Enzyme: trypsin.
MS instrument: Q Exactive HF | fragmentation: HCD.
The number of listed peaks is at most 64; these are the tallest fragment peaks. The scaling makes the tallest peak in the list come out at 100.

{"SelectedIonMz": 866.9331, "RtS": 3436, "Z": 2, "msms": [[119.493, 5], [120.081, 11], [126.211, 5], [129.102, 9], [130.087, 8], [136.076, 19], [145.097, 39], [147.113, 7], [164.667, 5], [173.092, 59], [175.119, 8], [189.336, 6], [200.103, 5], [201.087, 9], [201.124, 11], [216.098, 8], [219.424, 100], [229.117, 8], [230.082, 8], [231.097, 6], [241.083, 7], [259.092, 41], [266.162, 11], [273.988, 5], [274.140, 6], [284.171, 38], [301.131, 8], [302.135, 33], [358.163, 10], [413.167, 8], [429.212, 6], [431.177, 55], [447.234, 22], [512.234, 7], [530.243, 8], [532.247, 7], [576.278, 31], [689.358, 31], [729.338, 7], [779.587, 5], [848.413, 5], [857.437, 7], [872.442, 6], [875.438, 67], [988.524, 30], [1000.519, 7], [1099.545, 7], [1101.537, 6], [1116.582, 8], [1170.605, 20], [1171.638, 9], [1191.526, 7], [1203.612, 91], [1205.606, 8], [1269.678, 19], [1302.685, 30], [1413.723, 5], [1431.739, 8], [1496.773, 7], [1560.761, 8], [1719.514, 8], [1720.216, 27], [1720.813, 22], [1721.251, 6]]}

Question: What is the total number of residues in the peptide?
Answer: A total of 14 residues.

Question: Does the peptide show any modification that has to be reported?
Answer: None to report.

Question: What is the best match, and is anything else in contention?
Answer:
- TAEEVSQIWLEYHK (confidence 0.99)

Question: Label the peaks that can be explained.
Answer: y1-H2O (129.102) | y1-NH3 (130.087) | immonium Y (136.076) | a2 (145.097) | y1 (147.113) | b2 (173.092) | internal AE (201.087) | internal EV-CO (201.124) | internal SQ (216.098) | internal EV (229.117) | internal EE-CO (231.097) | internal EE-H2O (241.083) | internal EE (259.092) | y2-H2O (266.162) | a3 (274.140) | y2 (284.171) | internal YH (301.131) | b3 (302.135) | internal EEV (358.163) | b4-H2O (413.167) | internal WLE (429.212) | b4 (431.177) | y3 (447.234) | b5-H2O (512.234) | b5 (530.243) | y4 (576.278) | y5 (689.358) | y6-H2O (857.437) | y6 (875.438) | y7 (988.524) | y8-NH3 (1099.545) | y8 (1116.582) | y9 (1203.612) | y10 (1302.685) | y11-H2O (1413.723) | y11 (1431.739) | y12 (1560.761)

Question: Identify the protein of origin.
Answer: RE28913p (anon2A5, Q9VES8), residues 120 to 133; the same sequence is also encoded elsewhere (other genes: 1).